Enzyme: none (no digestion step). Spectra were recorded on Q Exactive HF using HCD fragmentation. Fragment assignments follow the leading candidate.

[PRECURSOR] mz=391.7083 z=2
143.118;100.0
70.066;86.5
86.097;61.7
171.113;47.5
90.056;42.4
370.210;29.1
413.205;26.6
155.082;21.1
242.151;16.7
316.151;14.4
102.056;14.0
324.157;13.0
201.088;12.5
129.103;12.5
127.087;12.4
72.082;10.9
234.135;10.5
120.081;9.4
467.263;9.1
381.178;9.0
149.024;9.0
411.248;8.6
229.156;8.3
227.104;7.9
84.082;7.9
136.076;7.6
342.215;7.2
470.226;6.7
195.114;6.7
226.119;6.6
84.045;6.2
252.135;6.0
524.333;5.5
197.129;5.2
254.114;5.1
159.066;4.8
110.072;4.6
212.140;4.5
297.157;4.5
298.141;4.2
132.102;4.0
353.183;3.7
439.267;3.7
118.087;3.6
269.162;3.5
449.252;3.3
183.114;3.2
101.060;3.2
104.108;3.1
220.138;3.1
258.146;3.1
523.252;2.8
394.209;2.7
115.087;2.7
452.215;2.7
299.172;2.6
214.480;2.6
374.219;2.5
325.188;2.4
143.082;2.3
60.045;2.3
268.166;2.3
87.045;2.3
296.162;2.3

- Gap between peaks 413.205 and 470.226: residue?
  The gap is 57.021, which matches glycine (G), residue mass 57.021.

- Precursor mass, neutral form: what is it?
  A neutral mass of 781.402 Da follows from (m/z − 1.00728) × 2.

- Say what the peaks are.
    70.066 imm. P
  84.045 imm. E-H2O
  86.097 imm. L/I
  90.056 y(1)+
  102.056 imm. E
  115.087 AA-CO internal
  127.087 GP-CO internal
  143.082 AA internal
  143.118 a(2)+
  155.082 GP internal
  171.113 b(2)+
  195.114 PP internal
  201.088 y(2)-H2O+
  226.119 AGP internal
  227.104 PE internal
  242.151 b(3)+
  252.135 GPP internal
  297.157 AAGP internal
  298.141 y(3)-H2O+
  316.151 y(3)+
  324.157 PPE internal
  342.215 a(5)+
  370.210 b(5)+
  381.178 GPPE internal
  413.205 y(4)+
  439.267 a(6)+
  449.252 b(6)-H2O+
  452.215 y(5)-H2O+
  467.263 b(6)+
  470.226 y(5)+
  523.252 y(6)-H2O+

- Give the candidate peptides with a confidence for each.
  GLAAGPPEA
Probability correct: 0.99

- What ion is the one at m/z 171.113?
  m/z 171.113 = b(2)+; the first 2 residues (GL), charge 1+.

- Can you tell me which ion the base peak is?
  Peak m/z 143.118 -> a(2)+: the first 2 residues (GL), charge 1+, minus CO.

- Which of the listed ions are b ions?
  b2, b3, b5 and b6.

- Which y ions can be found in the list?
  y1, y3, y4 and y5.